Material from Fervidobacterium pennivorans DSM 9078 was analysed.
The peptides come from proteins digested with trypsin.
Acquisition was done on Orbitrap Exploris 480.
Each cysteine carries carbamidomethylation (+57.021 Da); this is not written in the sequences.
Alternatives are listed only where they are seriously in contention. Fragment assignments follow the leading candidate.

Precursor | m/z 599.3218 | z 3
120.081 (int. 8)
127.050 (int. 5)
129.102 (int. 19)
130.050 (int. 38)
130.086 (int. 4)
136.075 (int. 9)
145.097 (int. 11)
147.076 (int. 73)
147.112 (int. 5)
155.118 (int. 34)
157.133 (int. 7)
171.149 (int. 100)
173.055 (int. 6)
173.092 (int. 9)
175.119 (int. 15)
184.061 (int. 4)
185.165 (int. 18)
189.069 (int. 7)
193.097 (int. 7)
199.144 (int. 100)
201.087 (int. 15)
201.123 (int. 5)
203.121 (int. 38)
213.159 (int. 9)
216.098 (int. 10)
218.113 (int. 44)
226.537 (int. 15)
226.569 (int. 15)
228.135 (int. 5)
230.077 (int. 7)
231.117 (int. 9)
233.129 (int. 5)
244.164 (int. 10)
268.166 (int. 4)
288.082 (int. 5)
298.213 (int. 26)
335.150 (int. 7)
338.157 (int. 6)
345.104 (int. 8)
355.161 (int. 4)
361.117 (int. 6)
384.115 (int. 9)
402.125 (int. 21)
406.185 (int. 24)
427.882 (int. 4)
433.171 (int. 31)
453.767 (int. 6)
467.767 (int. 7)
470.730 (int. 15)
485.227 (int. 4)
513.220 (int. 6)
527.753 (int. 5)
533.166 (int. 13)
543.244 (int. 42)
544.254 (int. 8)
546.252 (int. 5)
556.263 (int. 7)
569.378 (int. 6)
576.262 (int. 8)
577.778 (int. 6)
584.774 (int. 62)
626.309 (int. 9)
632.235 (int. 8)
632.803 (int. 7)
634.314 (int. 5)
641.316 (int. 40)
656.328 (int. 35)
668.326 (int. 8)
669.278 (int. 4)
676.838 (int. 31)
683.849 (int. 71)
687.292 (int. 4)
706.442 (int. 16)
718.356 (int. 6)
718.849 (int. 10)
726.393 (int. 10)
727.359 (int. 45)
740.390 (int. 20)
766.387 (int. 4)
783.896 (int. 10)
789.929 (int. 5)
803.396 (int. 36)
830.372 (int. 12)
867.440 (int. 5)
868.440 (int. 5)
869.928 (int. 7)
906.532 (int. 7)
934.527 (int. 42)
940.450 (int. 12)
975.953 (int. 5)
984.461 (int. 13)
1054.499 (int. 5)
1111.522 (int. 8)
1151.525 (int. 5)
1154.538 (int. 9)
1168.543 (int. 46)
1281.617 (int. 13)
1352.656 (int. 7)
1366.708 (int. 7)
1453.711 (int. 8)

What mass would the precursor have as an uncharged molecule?
1794.944 Da. Working: subtract the proton mass 1.00728 from the m/z, then multiply by 3.

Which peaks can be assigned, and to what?
130.05 [y1-17]; 136.08 [imm Y]; 147.08 [y1]; 185.17 [a2]; 201.09 [y2-17]; 213.16 [b2]; 218.11 [y2]; 433.17 [internal-PYGD]; 467.77 [b8(2+)]; 546.25 [internal-PYGDL]; 569.38 [b5]; 683.85 [b12(2+)]; 740.39 [b13(2+)]; 783.90 [y14-17(2+)]; 789.93 [b14(2+)]; 906.53 [a8]; 934.53 [b8]

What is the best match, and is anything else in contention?
VISIRHPMPYGDLVAQ
Confidence in the match: very high, 99%

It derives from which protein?
GTPase (Ferpe_0985, H9UC52), residues 154 to 169.